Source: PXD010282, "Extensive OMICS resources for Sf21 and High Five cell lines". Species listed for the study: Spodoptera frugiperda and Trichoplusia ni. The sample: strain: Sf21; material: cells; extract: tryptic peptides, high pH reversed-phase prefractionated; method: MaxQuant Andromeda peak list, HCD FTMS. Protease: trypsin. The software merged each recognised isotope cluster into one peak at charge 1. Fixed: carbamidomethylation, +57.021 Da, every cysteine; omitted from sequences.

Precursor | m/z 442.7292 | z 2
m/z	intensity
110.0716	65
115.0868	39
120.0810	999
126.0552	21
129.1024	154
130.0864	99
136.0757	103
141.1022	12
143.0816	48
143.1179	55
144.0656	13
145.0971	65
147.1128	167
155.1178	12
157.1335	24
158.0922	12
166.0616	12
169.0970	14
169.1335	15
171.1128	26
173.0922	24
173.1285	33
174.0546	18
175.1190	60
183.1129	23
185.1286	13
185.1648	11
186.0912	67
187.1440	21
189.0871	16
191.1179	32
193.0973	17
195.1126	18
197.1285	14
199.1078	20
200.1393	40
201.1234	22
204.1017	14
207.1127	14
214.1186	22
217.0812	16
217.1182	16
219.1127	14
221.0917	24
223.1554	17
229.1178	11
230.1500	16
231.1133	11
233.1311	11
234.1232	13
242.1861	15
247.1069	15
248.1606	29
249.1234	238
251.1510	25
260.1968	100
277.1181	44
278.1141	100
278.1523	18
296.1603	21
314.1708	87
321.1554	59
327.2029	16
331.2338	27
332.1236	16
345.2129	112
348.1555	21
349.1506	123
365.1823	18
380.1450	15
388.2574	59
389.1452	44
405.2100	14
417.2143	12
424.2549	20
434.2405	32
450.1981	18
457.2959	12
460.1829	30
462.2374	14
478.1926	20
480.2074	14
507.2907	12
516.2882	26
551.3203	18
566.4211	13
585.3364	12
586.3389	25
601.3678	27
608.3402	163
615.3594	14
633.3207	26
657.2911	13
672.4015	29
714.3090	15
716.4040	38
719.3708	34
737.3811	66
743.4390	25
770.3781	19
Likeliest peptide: FEGYGAIK
Reliability: 99%
Monoisotopic mass: 883.4440 Da
Precursor error: -0.1 ppm
Matched intensity: 57%
Backbone bonds with an ion: 7 of 7
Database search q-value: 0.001
Cleavage: one end was not made by the enzyme
Residues the ladder does not order: none
Peak labels:
120.0810	immonium F
249.1234	a2+
147.1128	y1+
608.3402	y6+
129.1024	y1-H2O+
349.1506	int(GYGA)
136.0757	immonium Y
260.1968	y2+
278.1141	int(GYG)
130.0864	y1-NH3+
737.3811	y7+
388.2574	y4+
277.1181	b2+
719.3708	y7-H2O+
331.2338	y3+
157.1335	int(AI-CO)
221.0917	int(GY)
296.1603	y6-NH3++
551.3203	y5+
193.0973	int(GY-CO)
242.1861	y2-H2O+
405.2100	int(YGAI)
185.1286	int(AI)